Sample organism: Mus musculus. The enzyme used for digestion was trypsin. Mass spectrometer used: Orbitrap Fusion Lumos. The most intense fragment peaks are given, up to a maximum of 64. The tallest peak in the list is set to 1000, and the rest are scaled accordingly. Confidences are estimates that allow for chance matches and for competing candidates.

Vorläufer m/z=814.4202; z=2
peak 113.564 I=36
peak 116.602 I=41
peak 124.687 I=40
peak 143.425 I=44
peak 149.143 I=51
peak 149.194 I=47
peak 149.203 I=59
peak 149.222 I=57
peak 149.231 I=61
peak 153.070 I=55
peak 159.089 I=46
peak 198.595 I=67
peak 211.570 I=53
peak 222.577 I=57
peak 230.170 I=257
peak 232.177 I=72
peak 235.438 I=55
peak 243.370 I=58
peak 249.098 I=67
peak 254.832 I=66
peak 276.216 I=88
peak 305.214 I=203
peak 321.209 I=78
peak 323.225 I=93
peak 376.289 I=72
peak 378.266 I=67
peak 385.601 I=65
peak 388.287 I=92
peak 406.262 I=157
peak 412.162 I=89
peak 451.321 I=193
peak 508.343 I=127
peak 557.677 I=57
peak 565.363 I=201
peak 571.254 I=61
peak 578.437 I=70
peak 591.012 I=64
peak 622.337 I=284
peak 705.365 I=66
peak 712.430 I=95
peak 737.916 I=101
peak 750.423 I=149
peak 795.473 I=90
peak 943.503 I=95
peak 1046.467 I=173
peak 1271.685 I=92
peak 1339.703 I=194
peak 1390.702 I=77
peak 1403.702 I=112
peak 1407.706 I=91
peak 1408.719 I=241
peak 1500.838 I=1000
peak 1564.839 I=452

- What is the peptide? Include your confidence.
  [TMTpro]-TTDM[Oxidation]M[Oxidation]FGGK[TMTpro]
Assignment confidence: very strong

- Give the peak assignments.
  451.321  y1
508.343  y2
565.363  y3
712.430  y4
406.262  b1
622.337  b3
795.473  y5-CH4SO
378.266  a1
305.214  whole tag

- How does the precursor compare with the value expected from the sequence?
  Calculated m/z: 814.4194; error: +1.0 ppm.

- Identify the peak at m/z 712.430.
  Identity of m/z 712.430: y4 - the last 4 residues (FGGK), charge 1+.

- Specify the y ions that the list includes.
  y1, y2, y3 and y4.